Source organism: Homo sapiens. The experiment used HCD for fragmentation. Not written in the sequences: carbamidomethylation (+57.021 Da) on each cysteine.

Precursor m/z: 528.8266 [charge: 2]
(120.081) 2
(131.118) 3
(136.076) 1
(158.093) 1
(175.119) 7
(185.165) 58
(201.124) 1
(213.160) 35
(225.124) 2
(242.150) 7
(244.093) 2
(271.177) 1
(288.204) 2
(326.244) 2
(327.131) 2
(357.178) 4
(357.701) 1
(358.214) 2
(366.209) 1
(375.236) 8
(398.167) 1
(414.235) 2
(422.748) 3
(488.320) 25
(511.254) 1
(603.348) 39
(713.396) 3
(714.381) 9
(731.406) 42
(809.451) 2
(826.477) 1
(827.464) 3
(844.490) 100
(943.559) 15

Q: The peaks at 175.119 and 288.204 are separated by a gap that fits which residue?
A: A difference of 113.085 is observed; it matches leucine or isoleucine (L/I), residue mass 113.084.

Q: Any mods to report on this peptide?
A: Negative.

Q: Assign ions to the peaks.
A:
  175.119 y1
  288.204 y2
  375.236 y3
  488.320 y4
  603.348 y5
  731.406 y6
  366.209 y6^2
  844.490 y7
  422.748 y7^2
  943.559 y8
  213.160 b2
  326.244 b3
  158.093 y1-NH3
  271.177 y2-NH3
  713.396 y6-H2O
  714.381 y6-NH3
  826.477 y7-H2O
  827.464 y7-NH3
  414.235 y7-NH3^2
  185.165 a2
  201.124 internal LS
  242.150 internal LQ
  244.093 internal QD
  357.178 internal LQD

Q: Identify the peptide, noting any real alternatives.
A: IVLQDLSLR
Estimated confidence: very strong

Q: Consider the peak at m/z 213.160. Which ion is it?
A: The ion b2 gives the peak at m/z 213.160; it corresponds to the first 2 residues (IV), charge 1+.

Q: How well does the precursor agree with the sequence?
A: The error is +4.5 ppm, given a calculated m/z of 528.8242.

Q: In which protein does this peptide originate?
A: Synaptotagmin-12 (SYT12, Q8IV01), residues 361 to 369.